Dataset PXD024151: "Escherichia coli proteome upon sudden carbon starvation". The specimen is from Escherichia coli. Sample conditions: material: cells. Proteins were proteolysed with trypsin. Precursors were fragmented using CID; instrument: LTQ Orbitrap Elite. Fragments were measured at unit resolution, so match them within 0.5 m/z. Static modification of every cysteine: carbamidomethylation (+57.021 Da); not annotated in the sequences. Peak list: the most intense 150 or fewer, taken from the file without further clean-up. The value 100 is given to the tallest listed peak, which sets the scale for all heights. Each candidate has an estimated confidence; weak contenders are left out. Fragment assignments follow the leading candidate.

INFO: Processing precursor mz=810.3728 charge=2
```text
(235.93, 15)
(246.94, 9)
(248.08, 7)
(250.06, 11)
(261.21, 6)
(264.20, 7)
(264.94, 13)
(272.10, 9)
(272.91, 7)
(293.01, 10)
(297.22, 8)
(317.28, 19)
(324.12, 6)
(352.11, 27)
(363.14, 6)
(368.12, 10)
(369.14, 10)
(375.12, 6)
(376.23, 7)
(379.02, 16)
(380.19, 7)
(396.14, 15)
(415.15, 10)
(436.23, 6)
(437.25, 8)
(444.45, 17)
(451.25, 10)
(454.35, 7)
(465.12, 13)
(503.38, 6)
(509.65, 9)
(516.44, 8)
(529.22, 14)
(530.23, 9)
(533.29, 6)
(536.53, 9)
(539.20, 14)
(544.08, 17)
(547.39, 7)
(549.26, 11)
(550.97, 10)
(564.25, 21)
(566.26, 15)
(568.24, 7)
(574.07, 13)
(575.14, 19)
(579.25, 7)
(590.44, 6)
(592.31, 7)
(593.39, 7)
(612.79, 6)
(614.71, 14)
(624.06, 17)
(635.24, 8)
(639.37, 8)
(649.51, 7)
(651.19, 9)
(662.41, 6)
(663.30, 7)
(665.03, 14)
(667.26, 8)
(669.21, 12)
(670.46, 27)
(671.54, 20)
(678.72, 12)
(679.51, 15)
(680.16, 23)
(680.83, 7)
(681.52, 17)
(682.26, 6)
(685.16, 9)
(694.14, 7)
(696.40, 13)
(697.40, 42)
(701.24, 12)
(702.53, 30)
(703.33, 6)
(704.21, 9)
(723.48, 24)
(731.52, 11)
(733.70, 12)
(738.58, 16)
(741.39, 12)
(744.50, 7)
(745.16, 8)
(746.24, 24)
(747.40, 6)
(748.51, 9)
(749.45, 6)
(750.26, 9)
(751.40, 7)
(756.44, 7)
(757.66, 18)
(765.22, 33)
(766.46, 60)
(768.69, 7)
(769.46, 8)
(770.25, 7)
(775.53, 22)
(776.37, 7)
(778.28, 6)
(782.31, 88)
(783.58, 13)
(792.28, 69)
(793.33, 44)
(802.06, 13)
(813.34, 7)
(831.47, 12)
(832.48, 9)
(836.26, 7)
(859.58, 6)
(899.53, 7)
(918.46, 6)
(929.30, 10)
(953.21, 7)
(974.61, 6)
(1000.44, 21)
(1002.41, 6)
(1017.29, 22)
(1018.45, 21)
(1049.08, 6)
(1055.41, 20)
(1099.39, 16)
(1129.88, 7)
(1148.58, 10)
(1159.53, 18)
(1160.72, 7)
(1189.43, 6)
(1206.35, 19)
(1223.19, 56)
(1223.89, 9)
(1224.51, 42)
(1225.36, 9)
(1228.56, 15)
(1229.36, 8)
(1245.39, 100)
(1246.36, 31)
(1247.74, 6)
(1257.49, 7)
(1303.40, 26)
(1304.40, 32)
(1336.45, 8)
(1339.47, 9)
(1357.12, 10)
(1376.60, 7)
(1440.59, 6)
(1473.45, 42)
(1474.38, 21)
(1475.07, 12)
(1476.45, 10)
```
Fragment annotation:
b2	246.94
b3	375.12
a5 or y9(2+)	575.14
y7-H2O	813.34
y7	831.47
y8	1017.29
y9	1148.58
y10	1245.39
y10 13C	1246.36
b10	1303.40
b12	1473.45
b12 13C	1474.38
Rank 1: DMQPMWENRDAVK
Probability correct: 99%
Formula: C68H106N20O22S2
Precursor error: +4.8 ppm
Matched intensity: 14%
Source protein: Probable L,D-transpeptidase YcbB (ycbB, P22525)
Protein's organism: Escherichia coli
Order not shown by the fragments: D1-M2, E7-D10, A11-V12